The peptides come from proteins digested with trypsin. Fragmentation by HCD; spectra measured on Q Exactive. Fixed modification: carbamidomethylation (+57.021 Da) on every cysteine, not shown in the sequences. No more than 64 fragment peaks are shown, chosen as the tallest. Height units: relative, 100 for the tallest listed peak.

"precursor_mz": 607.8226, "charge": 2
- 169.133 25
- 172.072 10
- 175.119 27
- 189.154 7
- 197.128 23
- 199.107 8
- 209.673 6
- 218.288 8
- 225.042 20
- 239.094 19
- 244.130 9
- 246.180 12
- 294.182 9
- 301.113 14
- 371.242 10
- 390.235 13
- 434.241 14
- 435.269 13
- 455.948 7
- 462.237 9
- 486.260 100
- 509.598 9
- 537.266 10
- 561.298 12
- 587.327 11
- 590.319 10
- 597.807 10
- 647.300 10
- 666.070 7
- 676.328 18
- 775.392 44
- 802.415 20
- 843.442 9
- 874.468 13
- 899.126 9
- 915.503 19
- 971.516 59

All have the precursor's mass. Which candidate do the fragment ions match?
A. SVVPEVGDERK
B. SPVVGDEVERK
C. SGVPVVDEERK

C, which is SGVPVVDEERK.

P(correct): 99%
Fragment annotation: 169.133: int(VP-CO); 197.128: int(VP); 244.130: b3; 486.260: y8(2+); 561.298: y4; 676.328: y5; 775.392: y6; 874.468: y7; 971.516: y8